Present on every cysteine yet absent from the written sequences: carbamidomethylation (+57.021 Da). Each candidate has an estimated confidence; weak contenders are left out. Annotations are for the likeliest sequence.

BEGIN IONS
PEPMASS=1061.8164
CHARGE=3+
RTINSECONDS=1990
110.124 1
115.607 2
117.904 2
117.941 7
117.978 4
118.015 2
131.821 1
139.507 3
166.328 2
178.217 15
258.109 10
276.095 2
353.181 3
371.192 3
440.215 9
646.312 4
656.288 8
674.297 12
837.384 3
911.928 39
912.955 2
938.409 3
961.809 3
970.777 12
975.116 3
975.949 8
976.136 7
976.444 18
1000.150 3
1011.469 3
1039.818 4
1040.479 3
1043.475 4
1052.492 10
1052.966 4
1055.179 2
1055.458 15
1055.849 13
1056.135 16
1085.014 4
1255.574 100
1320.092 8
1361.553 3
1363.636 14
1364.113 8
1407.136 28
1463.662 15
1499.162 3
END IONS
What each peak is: 1255.574 (y23++) | 911.928 (y17++) | 1407.136 (y26++) | 976.444 (y18++ 13C) | 1056.135 (precursor-NH3+++) | 1463.662 (y27++) | 674.297 (b6) | 258.109 (b2) | 440.215 (b4-H2O) | 975.949 (y18++) | 656.288 (b6-H2O) | 1320.092 (y24++) | 646.312 (y12++) | 1085.014 (y20++) | 371.192 (b3) | 1011.469 (y19++) | 353.181 (b3-H2O) | 938.409 (y26+++)
Matches: {"EQISSEPEDFAQPGDVYSQRDVTGTGENK": "probable"}
PTMs: none; Formula: C133H203N37O54; Theoretical neutral mass: 3182.4276 Da; Precursor error: -0.1 ppm; Explained intensity: 65%; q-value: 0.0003; Order not shown by the fragments: E1-Q2, P7-D9, P13-Y17, S18-K29

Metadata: Instrument: Orbitrap Fusion ETD; fragmentation: HCD. These are synthetic peptides, not a digest.